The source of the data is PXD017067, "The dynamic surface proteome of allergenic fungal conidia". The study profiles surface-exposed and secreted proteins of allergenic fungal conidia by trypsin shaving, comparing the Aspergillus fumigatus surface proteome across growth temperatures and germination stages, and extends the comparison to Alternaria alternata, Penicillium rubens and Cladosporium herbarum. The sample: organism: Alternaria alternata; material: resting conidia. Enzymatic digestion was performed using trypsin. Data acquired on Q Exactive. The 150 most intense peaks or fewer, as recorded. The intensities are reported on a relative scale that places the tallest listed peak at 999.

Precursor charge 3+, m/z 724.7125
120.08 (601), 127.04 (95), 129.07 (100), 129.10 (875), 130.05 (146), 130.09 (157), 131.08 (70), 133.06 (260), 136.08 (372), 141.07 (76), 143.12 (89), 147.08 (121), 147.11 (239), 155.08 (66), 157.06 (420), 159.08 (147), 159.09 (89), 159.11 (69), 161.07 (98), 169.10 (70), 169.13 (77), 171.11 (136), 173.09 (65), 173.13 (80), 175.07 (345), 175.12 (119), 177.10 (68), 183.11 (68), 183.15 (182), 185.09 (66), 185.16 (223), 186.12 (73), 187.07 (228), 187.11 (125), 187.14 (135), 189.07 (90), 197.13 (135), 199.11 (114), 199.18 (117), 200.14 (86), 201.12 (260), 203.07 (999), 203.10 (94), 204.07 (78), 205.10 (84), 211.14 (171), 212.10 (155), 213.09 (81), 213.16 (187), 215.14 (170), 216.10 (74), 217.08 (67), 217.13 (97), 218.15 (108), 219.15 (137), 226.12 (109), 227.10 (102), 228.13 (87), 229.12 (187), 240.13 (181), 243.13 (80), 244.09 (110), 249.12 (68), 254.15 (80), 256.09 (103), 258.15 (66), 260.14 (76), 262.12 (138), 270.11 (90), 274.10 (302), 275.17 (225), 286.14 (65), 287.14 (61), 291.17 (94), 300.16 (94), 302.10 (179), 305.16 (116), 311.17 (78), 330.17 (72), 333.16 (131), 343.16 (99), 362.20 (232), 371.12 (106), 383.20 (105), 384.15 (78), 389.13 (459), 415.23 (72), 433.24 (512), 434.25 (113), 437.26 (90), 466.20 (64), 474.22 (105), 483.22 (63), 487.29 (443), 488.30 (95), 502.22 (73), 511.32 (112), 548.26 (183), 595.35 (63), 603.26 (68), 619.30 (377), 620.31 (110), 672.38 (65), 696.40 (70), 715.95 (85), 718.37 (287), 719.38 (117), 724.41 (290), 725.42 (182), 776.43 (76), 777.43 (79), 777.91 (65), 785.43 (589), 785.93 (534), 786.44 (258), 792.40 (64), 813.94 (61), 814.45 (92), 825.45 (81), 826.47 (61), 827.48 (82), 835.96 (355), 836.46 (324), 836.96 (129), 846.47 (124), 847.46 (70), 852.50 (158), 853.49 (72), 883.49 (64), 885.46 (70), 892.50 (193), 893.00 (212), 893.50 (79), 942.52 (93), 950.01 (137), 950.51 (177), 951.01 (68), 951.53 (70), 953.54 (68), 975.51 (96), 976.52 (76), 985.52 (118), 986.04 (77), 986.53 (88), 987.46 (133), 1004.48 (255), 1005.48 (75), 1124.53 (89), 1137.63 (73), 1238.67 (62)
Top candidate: SDADLTPERIVEKVADASGAK
Match probability: 0.99
Not ruled out: -
Modifications: none
Formula: C91H154N26O35
Theoretical neutral mass: 2171.1070 Da
Error: +4.0 ppm
Matched intensity: 48%
Backbone bonds with an ion: 16 of 20
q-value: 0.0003
Source protein: Actin binding protein (AA0117_g3020, A0A177D5F6)
Position in protein: 141-161
Fragment ions:
  129.10 y1-H2O
  130.09 y1-NH3
  147.11 y1
  173.09 y4-NH3^2
  175.07 a2
  200.14 y2-H2O
  201.12 y2-NH3
  203.07 b2
  204.07 b2 iso1
  216.10 internal-ASG
  218.15 y2
  256.09 b3-H2O
  258.15 y3-NH3
  274.10 b3
  275.17 y3
  286.14 internal-VAD
  287.14 internal-ASGA
  300.16 internal-ADL
  302.10 internal-DAD
  330.17 internal-DLT
  362.20 y4
  371.12 b4-H2O
  389.13 b4
  415.23 y5-H2O
  433.24 y5
  434.25 y5 iso1
  474.22 a5
  502.22 b5
  548.26 y6
  603.26 b6
  619.30 y7
  620.31 y7 iso1
  672.38 y13^2
  718.37 y8
  719.38 y8 iso1
  776.43 y15-H2O^2
  785.43 y15^2
  785.93 y15^2 iso1
  786.44 y15^2 iso2
  835.96 y16^2
  836.46 y16^2 iso1
  836.96 y16^2 iso2
  846.47 y9
  883.49 y17-H2O^2
  892.50 y17^2
  893.00 y17^2 iso1
  893.50 y17^2 iso2
  950.01 y18^2
  950.51 y18^2 iso1
  951.01 y18^2 iso2
  975.51 y10
  976.52 y10 iso1
  985.52 y19^2